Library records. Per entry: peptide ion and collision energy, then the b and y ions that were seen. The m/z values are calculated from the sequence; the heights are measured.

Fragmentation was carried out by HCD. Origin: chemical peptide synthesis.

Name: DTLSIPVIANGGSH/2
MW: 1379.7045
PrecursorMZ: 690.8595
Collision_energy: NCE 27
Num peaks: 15
156.077 6 y1+
217.082 6 b2+
330.166 5 b3+
357.152 2 y4+
417.198 12 b4+
426.222 7 y9++
471.195 4 y5+
482.764 2 y10++
530.282 2 b5+
542.232 6 y6+
655.316 4 y7+
754.384 2 y8+
851.437 100 y9+
964.521 4 y10+
1051.553 5 y11+

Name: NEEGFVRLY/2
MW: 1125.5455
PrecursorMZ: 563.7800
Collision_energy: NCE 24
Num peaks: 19
182.081 8 y1+
244.093 64 b2+
295.165 9 y2+
373.135 27 b3+
416.701 5 b7++
430.157 7 b4+
442.237 2 y7++
451.266 23 y3+
473.243 9 b8++
506.759 5 y8++
550.335 26 y4+
577.225 7 b5+
676.294 5 b6+
697.403 15 y5+
754.425 75 y6+
832.395 9 b7+
883.467 100 y7+
945.479 8 b8+
1012.510 2 y8+

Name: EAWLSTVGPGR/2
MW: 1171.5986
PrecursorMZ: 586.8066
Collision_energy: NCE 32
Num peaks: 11
175.119 2 y1+
201.087 5 b2+
329.193 8 y3+
386.215 39 y4+
387.166 20 b3+
485.283 17 y5+
500.250 5 b4+
586.331 33 y6+
673.363 100 y7+
786.447 47 y8+
972.526 12 y9+

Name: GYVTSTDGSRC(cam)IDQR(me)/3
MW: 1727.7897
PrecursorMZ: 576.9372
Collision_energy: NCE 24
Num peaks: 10
221.092 20 b2+
317.193 10 y2+
320.160 8 b3+
421.208 4 b4+
503.248 5 y8++
560.762 3 y9++
611.286 9 y10++
654.802 35 y11++
705.335 100 y5+
754.860 50 y13++

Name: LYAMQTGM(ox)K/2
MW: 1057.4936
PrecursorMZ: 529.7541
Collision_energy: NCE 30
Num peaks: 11
147.113 5 y1+
277.155 41 b2+
294.148 4 y2+
348.192 16 b3+
351.170 9 y3+
452.217 15 y4+
473.212 4 y8++
580.276 13 y5+
711.316 29 y6+
782.354 100 y7+
945.417 21 y8+

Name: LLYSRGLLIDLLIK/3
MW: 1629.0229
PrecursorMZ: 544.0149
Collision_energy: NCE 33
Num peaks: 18
147.113 12 y1+
227.175 14 b2+
260.197 13 y2+
373.281 4 y3+
486.365 10 y4+
572.840 4 b10++
601.392 6 y5+
620.903 9 y11++
690.393 5 b6+
702.435 100 y12++
714.476 6 y6+
758.977 31 y13++
803.477 7 b7+
827.560 2 y7+
916.561 4 b8+
1144.672 17 b10+
1257.757 9 b11+
1370.841 2 b12+

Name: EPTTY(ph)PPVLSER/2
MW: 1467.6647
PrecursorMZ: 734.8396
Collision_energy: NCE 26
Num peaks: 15
175.119 1 y1+
227.103 1 b2+
391.194 9 y3+
399.229 9 y7++
504.278 8 y4+
520.744 1 y8++
571.268 7 y9++
621.792 8 y10++
670.318 4 y11++
672.228 3 b5+
700.399 5 y6+
797.452 100 y7+
1040.481 13 y8+
1141.529 4 y9+
1242.577 4 y10+

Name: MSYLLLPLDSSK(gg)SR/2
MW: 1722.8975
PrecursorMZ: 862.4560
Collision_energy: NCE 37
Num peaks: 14
175.119 8 y1+
219.080 4 b2+
262.151 3 y2+
382.143 18 b3+
495.227 7 b4+
608.311 2 b5+
678.353 29 y5+
793.380 5 y6+
906.464 5 y7+
1003.517 100 y8+
1116.601 22 y9+
1220.623 3 b11+
1229.685 15 y10+
1342.769 3 y11+

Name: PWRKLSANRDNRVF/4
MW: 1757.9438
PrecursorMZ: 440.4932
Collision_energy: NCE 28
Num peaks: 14
166.086 6 y1+
284.671 3 b4++
341.213 5 b5++
384.729 1 b6++
408.891 3 b10+++
440.240 23 b3+
440.577 66 y11+++
492.611 11 y12+++
496.257 4 y8++
535.299 4 y4+
539.773 20 y9++
554.638 100 y13+++
596.315 6 y10++
660.363 2 y11++

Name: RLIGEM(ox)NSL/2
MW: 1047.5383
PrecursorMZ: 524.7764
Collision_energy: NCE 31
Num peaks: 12
132.102 39 y1+
219.134 39 y2+
270.192 24 b2+
333.177 8 y3+
358.692 14 b6++
383.277 89 b3+
440.298 19 b4+
459.229 45 b8++
569.341 100 b5+
716.376 94 b6+
830.419 55 b7+
917.451 27 b8+

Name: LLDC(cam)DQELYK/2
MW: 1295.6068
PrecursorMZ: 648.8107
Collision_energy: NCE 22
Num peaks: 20
147.113 9 y1+
227.175 51 b2+
310.176 12 y2+
342.202 13 b3+
423.260 5 y3+
478.213 2 y7++
502.233 2 b4+
535.727 21 y8++
552.303 4 y4+
592.269 22 y9++
617.260 3 b5+
680.361 6 y5+
745.319 1 b6+
795.388 9 y6+
874.361 4 b7+
955.419 16 y7+
987.445 4 b8+
1070.446 100 y8+
1150.509 3 b9+
1183.530 7 y9+

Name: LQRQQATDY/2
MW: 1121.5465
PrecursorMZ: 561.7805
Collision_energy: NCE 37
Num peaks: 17
182.081 100 y1+
242.150 20 b2+
263.658 7 b4++
297.108 81 y2+
327.688 19 b5++
363.206 9 b6++
398.156 9 y3+
398.251 41 b3+
413.730 4 b7++
471.244 2 b8++
526.310 42 b4+
654.368 74 b5+
725.405 59 b6+
826.453 38 b7+
881.411 37 y7+
941.480 79 b8+
1009.470 17 y8+

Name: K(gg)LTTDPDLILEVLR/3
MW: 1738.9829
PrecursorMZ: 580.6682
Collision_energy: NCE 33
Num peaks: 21
175.119 8 y1+
288.203 5 y2+
315.203 3 y5++
356.229 8 b2+
371.745 1 y6++
385.706 1 b6++
387.271 17 y3+
443.219 3 b7++
457.277 6 b3+
499.761 6 b8++
516.314 48 y4+
534.327 1 y9++
556.303 1 b9++
558.325 3 b4+
629.398 100 y5+
673.352 23 b5+
742.482 32 y6+
855.566 7 y7+
885.431 32 b7+
998.515 28 b8+
1111.599 6 b9+